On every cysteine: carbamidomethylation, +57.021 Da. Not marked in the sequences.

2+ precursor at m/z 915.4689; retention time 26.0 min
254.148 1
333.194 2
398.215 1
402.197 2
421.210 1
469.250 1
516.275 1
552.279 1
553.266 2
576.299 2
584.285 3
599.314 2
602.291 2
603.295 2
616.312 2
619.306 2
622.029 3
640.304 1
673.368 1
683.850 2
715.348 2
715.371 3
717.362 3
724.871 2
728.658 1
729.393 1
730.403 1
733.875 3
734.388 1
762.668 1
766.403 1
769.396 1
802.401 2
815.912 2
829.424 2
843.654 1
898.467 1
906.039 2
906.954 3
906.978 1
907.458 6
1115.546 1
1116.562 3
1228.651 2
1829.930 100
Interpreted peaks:
y4+: 469.250
y5+ +F: 616.312
y6+ +I: 729.393
y10+: 1115.546
y11+ +L: 1228.651
y13++ +TH: 733.875
b5+: 602.291
b6+ +L: 715.371
b7+ +S: 802.401
y13-H2O++: 724.871
b5-H2O+: 584.285
precursor-NH3++: 906.954
precursor-NH3++ iso1: 907.458
Best candidate: LSYTHLSNGQIFHQGK (high, 90%)
Modifications: none; Elemental formula: C82H124N24O24; Monoisotopic mass: 1828.9220 Da; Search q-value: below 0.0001; Taxon: Caulobacter vibrioides; Precursor neutral mass: 1828.923 Da; Cleavage: one end was not made by the enzyme; Stretches of unproven order: L1-Y3, T4-H5, N8-Q10, H13-K16

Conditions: The material is from Caulobacter vibrioides NA1000. Recorded for this sample: strain: NA1000; medium: PYE. Protein digestion was performed with trypsin. Recorded on timsTOF Pro.